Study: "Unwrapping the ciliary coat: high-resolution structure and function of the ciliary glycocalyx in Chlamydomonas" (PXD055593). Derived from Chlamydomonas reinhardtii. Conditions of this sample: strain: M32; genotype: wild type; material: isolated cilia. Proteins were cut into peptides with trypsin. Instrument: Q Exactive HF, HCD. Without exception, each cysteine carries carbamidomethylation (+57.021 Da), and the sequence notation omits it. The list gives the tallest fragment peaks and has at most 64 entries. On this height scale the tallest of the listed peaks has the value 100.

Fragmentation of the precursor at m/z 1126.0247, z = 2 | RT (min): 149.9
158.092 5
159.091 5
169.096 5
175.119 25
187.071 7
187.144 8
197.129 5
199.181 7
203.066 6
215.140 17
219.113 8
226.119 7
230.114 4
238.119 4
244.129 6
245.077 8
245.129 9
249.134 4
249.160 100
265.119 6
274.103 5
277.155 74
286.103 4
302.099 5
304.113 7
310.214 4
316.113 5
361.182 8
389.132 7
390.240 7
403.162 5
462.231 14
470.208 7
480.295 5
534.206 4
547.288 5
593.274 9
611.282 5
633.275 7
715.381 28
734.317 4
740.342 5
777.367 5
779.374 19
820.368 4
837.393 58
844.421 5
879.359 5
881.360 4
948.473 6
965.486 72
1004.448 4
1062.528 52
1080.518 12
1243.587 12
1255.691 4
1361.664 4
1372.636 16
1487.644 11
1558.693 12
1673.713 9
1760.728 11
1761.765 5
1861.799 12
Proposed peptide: YLLTSDADEYDKPFMTGER (0.99)
PTMs: none
Calculated monoisotopic mass: 2250.0151 Da
Explained intensity: 72%
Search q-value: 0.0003
Termini: one end was not made by the enzyme
Peaks accounted for:
* 158.092 = y1-NH3
* 175.119 = y1
* 187.071 = internal DA
* 187.144 = internal LT-CO
* 197.129 = internal LT-H2O
* 203.066 = internal SD
* 215.140 = internal LT
* 244.129 = internal DK
* 245.077 = internal DE
* 245.129 = internal PF
* 249.160 = a2
* 274.103 = internal SDA
* 277.155 = b2
* 286.103 = internal TSD-H2O
* 302.099 = internal DAD
* 304.113 = internal TSD
* 316.113 = internal ADE
* 361.182 = y3
* 389.132 = internal SDAD
* 390.240 = b3
* 462.231 = y4
* 593.274 = y5
* 740.342 = y6
* 820.368 = y7-NH3
* 837.393 = y7
* 948.473 = y8-NH3
* 965.486 = y8
* 1080.518 = y9
* 1243.587 = y10
* 1372.636 = y11
* 1487.644 = y12
* 1558.693 = y13
* 1673.713 = y14
* 1760.728 = y15
* 1861.799 = y16